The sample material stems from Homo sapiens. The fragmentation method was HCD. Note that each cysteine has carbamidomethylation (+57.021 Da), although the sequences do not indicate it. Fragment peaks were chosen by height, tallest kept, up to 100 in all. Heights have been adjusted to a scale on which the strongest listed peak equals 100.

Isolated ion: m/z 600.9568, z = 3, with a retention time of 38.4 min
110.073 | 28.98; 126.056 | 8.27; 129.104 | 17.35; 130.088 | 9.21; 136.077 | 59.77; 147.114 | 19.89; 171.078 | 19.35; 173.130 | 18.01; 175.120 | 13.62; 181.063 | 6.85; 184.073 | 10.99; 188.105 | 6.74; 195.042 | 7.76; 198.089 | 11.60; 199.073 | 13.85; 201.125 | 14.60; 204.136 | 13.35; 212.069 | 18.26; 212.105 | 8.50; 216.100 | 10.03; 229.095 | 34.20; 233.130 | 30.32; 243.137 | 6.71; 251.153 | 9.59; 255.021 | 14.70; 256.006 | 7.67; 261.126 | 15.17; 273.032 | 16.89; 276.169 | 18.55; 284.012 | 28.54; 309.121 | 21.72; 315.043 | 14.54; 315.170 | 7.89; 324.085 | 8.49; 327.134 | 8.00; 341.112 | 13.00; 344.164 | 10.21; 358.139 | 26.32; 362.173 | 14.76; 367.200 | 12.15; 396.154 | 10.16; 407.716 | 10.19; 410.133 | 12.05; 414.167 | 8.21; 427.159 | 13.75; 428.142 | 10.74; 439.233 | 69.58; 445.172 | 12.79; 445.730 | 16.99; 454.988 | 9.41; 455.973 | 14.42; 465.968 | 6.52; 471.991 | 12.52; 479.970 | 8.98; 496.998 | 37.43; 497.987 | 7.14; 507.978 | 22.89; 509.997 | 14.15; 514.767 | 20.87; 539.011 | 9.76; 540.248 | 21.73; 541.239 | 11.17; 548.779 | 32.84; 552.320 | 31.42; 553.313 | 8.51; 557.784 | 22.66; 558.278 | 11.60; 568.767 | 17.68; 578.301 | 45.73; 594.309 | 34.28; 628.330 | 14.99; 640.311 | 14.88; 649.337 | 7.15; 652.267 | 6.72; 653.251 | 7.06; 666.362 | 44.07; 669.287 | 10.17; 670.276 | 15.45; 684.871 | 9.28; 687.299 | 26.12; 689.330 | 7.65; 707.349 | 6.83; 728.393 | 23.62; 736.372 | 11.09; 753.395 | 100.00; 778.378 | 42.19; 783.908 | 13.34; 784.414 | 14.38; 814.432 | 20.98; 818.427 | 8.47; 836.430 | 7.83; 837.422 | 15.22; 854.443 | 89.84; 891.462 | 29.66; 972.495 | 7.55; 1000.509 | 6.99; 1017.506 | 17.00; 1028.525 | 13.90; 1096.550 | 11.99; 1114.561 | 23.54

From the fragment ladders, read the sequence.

Precursor (3+) at m/z 600.9568: neutral mass 1799.849 Da.

y fragments, read from the C-terminus, starting with one water and one proton (19.018):
y1 175.120: +156.102 = R
y2 276.169: +101.049 = T
y3 439.233: +163.064 = Y
y4 552.320: +113.087 = L/I
y5 666.362: +114.042 = N
y6 753.395: +87.033 = S
y7 854.443: +101.048 = T
y8 1017.506: +163.063 = Y
y9 1114.561: +97.055 = P
Delta mass, final y ion to intact peptide (MH+): 686.29 = residues not identified by this step

The b ladder begins at 1.007 (a proton) and is read from the N-terminus:
b2 229.095: +228.088 = a gap consistent with M + P, or N + N
b3 358.139: +129.044 = E
b4 445.172: +87.033 = S
b6 687.299: +242.127 = a gap consistent with E + L/I, or K + N

Together the steps give (228.088 Da)ES(242.127 Da)PYTSNLYTR, with each open stretch written as its mass. Read L as L or I.

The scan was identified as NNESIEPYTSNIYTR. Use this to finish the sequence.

Gap 228.088 -> NN (228.086)
Gap 242.127 -> IE (242.127)
The whole peptide comes to 1799.833 Da, against 1799.849 measured.

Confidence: confident, 99%
Explained peaks: 136.077 [imm Y] | 173.130 [internal SI-CO] | 175.120 [y1] | 201.125 [internal SI] | 212.069 [b2-NH3] | 229.095 [b2] | 233.130 [internal PY-CO] | 243.137 [internal IE] | 261.126 [internal PY] | 276.169 [y2] | 315.170 [internal SNI] | 341.112 [b3-NH3] | 344.164 [internal PYT-H2O] | 358.139 [b3] | 362.173 [internal PYT] | 427.159 [b4-H2O] | 428.142 [b4-NH3] | 439.233 [y3] | 445.172 [b4] | 540.248 [b5-H2O] | 548.779 [y9-H2O++] | 552.320 [y4] | 557.784 [y9++] | 649.337 [y5-NH3] | 666.362 [y5] | 669.287 [b6-H2O] | 670.276 [b6-NH3] | 687.299 [b6] | 736.372 [y6-NH3] | 753.395 [y6] | 778.378 [y13-NH3++] | 836.430 [y7-H2O] | 837.422 [y7-NH3] | 854.443 [y7] | 1017.506 [y8] | 1096.550 [y9-H2O] | 1114.561 [y9]
Another precursor seems to contribute: QSQSLNIHIAEPNYGK/3 at m/z 600.31, with 147.114 [y1] | 204.136 [y2] | 216.100 [b2] | 367.200 [y3] | 578.301 [y5] | 891.462 [y8] | 1028.525 [y9]